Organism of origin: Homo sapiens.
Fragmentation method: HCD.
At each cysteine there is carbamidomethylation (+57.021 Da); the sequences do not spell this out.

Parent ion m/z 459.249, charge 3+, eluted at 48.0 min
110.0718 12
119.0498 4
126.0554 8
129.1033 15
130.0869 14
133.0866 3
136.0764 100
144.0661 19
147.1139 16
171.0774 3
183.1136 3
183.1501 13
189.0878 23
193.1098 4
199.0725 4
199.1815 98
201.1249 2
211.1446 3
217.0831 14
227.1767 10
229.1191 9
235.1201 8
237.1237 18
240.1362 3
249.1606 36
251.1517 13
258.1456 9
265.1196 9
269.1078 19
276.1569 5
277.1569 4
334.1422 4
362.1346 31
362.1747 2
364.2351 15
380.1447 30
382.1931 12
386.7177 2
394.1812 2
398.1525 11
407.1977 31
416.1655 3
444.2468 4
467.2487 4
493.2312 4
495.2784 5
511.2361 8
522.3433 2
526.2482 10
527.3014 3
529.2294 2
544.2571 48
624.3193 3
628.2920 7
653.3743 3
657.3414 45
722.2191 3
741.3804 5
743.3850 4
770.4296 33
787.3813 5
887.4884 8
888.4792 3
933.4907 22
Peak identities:
y1 +K: 147.1139
y2 +E: 276.1569
y3 +M: 407.1977
y4 +H: 544.2571
y5 +L: 657.3414
y6 +L: 770.4296
y7 +Y: 933.4907
y7^2: 467.2487
b2 +LI: 227.1767
y1-H2O: 129.1033
y1-NH3: 130.0869
y2-H2O: 258.1456
y4-H2O: 526.2482
a2: 199.1815
internal DT-CO: 189.0878
internal DT-H2O: 199.0725
internal ID-CO: 201.1249
internal DT: 217.0831
internal ID: 229.1191
internal TY-CO: 237.1237
internal YL-CO: 249.1606
internal LH: 251.1517
internal TY: 265.1196
internal HM: 269.1078
internal YL: 277.1569
internal DTY-H2O: 362.1346
internal LLH: 364.2351
internal DTY: 380.1447
internal LHM: 382.1931
internal HME: 398.1525
internal IDTY: 493.2312
internal LLHM: 495.2784
internal LHME: 511.2361
internal YLLH: 527.3014
Imm-H: 110.0718
Imm-Y: 136.0764
Call: LIDTYLLHMEK
Est. probability: 99%
Mods: none | Explained intensity: 85% | Bonds covered: 8 of 10 | Taxon: Homo sapiens | Precursor neutral mass: 1374.725 Da | Order taken from the database: D3-T4